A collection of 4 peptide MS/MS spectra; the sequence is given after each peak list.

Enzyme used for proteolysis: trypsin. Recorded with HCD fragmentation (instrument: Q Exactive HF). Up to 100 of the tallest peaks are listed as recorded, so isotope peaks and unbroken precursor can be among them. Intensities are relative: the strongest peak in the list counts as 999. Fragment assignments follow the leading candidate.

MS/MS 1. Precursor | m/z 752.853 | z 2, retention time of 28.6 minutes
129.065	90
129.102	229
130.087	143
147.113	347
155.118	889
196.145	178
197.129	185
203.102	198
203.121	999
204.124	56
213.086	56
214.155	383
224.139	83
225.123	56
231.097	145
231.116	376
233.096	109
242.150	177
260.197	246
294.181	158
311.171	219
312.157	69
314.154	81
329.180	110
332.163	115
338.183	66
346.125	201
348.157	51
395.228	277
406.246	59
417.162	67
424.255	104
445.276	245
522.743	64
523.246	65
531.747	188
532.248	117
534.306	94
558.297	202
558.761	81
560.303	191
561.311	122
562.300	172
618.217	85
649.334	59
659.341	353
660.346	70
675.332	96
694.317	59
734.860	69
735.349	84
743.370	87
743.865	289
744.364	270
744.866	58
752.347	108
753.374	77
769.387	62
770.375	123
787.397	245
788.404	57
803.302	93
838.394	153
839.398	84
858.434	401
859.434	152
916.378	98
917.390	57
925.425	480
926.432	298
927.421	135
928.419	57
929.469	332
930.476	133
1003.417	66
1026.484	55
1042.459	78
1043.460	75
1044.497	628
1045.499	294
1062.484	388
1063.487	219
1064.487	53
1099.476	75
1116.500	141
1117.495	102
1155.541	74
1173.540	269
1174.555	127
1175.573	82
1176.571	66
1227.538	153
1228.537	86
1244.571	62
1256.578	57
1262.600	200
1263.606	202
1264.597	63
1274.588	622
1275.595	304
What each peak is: y1-H2O at 129.102, y1-NH3 at 130.087, y1 at 147.113, TE-CO internal at 203.102, a2 at 203.121, a2 isotope at 204.124, TE-H2O internal at 213.086, TE internal at 231.097, b2 at 231.116, MT internal at 233.096, y2 at 294.181, b3-H2O at 314.154, b3 at 332.163, TED internal at 346.125, y3 at 395.228, TEDA internal at 417.162, y4 at 558.297, y5 at 659.341, y5 isotope at 660.346, y12-H2O²⁺ at 694.317, y6-H2O at 769.387, y6-NH3 at 770.375, y6 at 787.397, y6 isotope at 788.404, y7 at 858.434, y7 isotope at 859.434, y8 at 929.469, y8 isotope at 930.476, y9-H2O at 1026.484, y9 at 1044.497, y9 isotope at 1045.499, y10-H2O at 1155.541, y10 at 1173.540, y11-H2O at 1256.578, y11 at 1274.588, y11 isotope at 1275.595
Best candidate: VMTEDAAQTYTFK (prob. 99%)

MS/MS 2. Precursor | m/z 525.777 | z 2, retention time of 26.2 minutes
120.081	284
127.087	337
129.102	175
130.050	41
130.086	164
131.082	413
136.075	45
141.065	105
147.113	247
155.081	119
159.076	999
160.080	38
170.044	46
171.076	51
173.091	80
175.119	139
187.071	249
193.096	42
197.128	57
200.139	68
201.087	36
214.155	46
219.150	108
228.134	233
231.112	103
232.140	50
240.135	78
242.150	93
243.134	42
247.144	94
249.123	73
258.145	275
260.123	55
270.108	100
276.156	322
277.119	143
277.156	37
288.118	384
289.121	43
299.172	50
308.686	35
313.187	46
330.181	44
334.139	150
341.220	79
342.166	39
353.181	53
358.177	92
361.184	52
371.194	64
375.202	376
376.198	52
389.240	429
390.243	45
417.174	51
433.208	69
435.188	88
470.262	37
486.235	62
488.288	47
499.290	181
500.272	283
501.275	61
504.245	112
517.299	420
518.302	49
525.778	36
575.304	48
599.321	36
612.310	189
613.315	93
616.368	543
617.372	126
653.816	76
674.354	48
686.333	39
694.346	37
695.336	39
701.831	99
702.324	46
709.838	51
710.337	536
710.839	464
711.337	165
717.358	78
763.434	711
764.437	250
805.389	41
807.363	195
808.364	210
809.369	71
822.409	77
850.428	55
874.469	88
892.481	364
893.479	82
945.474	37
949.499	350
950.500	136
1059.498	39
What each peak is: immonium F at 120.081, y1-H2O at 129.102, y1-NH3 at 130.086, a2 at 131.082, b2-H2O at 141.065, y1 at 147.113, b2 at 159.076, b2 isotope at 160.080, GE internal at 187.071, VQ-CO internal at 200.139, QI-CO internal at 214.155, FV-CO internal at 219.150, VQ internal at 228.134, QI internal at 242.150, IE internal at 243.134, FV internal at 247.144, EF-CO internal at 249.123, y2-H2O at 258.145, a3 at 260.123, b3-H2O at 270.108, y2 at 276.156, EF internal at 277.119, y2 isotope at 277.156, b3 at 288.118, b3 isotope at 289.121, y5²⁺ at 308.686, GEF internal at 334.139, VQI internal at 341.220, QIE-H2O internal at 353.181, QIE internal at 371.194, FVQ internal at 375.202, y3 at 389.240, y3 isotope at 390.243, b4-H2O at 417.174, GEFV internal at 433.208, b4 at 435.188, VQIE internal at 470.262, FVQI internal at 488.288, y4-H2O at 499.290, y4-NH3 at 500.272, y4-NH3 isotope at 501.275, EFVQ internal at 504.245, y4 at 517.299, y4 isotope at 518.302, precursor²⁺ at 525.778, y5 at 616.368, y5 isotope at 617.372, y6 at 763.434, y6 isotope at 764.437, y7-H2O at 874.469, y7 at 892.481, y7 isotope at 893.479, y8 at 949.499, y8 isotope at 950.500
Best candidate: TGEFVQIEK (prob. 99%)

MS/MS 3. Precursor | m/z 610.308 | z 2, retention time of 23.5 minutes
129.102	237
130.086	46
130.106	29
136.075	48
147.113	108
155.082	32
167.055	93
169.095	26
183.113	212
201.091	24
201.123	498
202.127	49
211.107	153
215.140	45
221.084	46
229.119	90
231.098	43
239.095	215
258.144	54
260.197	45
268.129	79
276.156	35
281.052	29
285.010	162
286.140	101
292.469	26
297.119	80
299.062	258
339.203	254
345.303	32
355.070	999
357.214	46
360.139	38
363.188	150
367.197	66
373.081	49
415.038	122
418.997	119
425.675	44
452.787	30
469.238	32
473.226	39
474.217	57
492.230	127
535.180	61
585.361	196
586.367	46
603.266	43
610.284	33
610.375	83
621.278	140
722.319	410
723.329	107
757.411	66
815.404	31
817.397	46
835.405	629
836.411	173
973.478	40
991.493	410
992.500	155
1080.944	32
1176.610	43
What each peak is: y1-H2O at 129.102, y1-NH3 at 130.086, y1-H2O isotope at 130.106, y1 at 147.113, a2 at 201.123, a2 isotope at 202.127, b2-H2O at 211.107, LT internal at 215.140, b2 at 229.119, TE internal at 231.098, a3 at 258.144, b3-H2O at 268.129, y2 at 276.156, b3 at 286.140, TEE internal at 360.139, y3 at 363.188, b4-H2O at 367.197, LTEE internal at 473.226, y4-H2O at 474.217, y4 at 492.230, y5-H2O at 603.266, y5 at 621.278, y6 at 722.319, y6 isotope at 723.329, y7-H2O at 817.397, y7 at 835.405, y7 isotope at 836.411, y9-H2O at 973.478, y9 at 991.493, y9 isotope at 992.500
Best candidate: EVGVLTEESEK (prob. 99%)

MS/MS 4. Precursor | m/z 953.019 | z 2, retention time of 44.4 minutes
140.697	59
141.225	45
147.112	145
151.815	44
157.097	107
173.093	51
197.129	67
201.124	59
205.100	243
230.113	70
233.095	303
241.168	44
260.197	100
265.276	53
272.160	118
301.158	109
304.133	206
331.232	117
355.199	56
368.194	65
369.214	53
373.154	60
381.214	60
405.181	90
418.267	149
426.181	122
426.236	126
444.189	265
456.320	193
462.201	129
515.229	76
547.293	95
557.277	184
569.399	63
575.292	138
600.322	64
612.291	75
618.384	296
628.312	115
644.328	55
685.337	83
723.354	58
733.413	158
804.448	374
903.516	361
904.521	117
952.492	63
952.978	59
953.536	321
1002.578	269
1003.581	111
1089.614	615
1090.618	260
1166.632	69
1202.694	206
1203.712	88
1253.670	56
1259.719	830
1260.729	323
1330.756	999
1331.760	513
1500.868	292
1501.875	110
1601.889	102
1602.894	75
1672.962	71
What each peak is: y1 at 147.112, AT internal at 173.093, LS internal at 201.124, a2 at 205.100, ATG internal at 230.113, b2 at 233.095, y2 at 260.197, TGI internal at 272.160, b3 at 304.133, y3 at 331.232, b4 at 405.181, y4 at 418.267, b5-H2O at 444.189, b5 at 462.201, a6 at 547.293, b6-H2O at 557.277, b6 at 575.292, y6 at 618.384, b7-H2O at 628.312, b8-H2O at 685.337, y7 at 733.413, y8 at 804.448, y9 at 903.516, y9 isotope at 904.521, y10 at 1002.578, y10 isotope at 1003.581, y11 at 1089.614, y11 isotope at 1090.618, y12 at 1202.694, y13 at 1259.719, y13 isotope at 1260.729, y14 at 1330.756, y14 isotope at 1331.760, y16 at 1500.868, y16 isotope at 1501.875, y17 at 1601.889, y17 isotope at 1602.894, y18 at 1672.962
Best candidate: TMATGIAGLSVVADSLSAIK (prob. 99%)